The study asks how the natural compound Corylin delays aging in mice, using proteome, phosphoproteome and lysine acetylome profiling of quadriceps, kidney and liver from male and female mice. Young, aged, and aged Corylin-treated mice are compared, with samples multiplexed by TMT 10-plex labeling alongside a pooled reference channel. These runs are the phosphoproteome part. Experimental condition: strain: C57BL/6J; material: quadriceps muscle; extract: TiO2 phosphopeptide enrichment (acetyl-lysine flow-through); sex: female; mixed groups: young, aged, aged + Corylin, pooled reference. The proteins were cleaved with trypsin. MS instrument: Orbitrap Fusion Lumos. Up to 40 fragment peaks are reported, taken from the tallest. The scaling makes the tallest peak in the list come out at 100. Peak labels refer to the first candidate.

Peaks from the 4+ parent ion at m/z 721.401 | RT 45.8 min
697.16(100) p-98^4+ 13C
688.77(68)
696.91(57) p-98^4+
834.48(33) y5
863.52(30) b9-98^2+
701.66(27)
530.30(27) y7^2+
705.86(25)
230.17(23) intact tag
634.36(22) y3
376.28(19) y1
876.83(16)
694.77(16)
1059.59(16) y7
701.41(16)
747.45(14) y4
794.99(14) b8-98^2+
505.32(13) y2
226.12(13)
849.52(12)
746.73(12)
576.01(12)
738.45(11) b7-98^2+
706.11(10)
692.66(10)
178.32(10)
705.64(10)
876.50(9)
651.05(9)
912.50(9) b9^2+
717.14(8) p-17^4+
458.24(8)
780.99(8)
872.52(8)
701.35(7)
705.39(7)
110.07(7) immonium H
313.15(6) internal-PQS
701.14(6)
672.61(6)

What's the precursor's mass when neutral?
2881.575 Da; that is (m/z − 1.00728) times 4.

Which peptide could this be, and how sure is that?
[TMT6plex]-K[TMT6plex]EGS[Phospho]K[TMT6plex]EFIHPQSIEEK[TMT6plex] [very high]

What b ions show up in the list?
b9.

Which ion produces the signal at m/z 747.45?
The signal at m/z 747.45 corresponds to y4, namely the last 4 residues (IEEK), charge 1+.

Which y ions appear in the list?
y1, y2, y3, y4, y5 and y7.